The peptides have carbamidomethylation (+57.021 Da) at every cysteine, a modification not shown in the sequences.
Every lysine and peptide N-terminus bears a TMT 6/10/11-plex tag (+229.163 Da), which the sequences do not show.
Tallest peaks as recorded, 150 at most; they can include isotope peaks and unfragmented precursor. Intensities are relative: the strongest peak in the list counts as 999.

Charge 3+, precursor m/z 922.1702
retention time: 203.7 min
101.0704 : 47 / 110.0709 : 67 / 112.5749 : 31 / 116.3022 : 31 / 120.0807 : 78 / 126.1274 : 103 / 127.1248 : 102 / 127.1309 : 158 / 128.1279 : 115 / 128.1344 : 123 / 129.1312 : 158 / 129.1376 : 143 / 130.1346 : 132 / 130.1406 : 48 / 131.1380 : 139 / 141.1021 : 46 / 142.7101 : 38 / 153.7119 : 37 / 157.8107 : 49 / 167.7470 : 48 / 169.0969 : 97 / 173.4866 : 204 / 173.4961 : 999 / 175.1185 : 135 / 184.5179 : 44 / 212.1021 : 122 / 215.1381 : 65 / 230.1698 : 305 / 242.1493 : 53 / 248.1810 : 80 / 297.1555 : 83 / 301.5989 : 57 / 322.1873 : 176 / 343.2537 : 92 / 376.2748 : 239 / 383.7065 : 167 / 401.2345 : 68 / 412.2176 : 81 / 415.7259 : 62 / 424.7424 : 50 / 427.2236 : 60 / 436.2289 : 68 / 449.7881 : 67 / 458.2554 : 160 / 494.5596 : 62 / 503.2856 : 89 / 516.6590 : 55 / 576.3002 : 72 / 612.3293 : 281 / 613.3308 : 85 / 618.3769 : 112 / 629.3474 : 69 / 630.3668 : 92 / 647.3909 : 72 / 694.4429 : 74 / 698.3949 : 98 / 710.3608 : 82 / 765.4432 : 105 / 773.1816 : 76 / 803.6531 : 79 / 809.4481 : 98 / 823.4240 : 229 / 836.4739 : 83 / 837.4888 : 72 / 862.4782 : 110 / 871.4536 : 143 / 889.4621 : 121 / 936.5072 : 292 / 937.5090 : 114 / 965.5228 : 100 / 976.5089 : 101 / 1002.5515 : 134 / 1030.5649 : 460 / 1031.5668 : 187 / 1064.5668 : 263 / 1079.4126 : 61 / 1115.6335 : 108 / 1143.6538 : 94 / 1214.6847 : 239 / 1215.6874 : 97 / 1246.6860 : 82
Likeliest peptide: GGGGPGPGGLQSGQTIALPAQGLIEFR - 90%
Molecular formula: C119[13C]4H199N34[15N]O37
Intensity explained: 50%
Backbone bonds with an ion: 12 of 26
Observed mass: 2763.489 Da
Explained peaks:
101.0704 imm(Q)
120.0807 imm(F)
126.1274 reporter ion
127.1248 reporter ion
127.1309 reporter ion
128.1279 reporter ion
128.1344 reporter ion
129.1312 reporter ion
129.1376 reporter ion
130.1346 reporter ion
130.1406 reporter ion
131.1380 reporter ion
175.1185 y1
212.1021 GGP internal
230.1698 tag ion
297.1555 PAQ internal
322.1873 y2
401.2345 b3
458.2554 b4
503.2856 LIEF internal
612.3293 b6
613.3308 b6 isotope
823.4240 b9
862.4782 y7
936.5072 b10
937.5090 b10 isotope
1030.5649 y9
1031.5668 y9 isotope
1064.5668 b11
1143.6538 y10
1214.6847 y11
1215.6874 y11 isotope

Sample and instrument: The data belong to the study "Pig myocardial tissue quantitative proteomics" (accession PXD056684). Organism: Sus scrofa domesticus. Sample conditions: strain: Large White; material: myocardial tissue. Proteolysis: trypsin. Instrument = Orbitrap Fusion; fragmentation = HCD.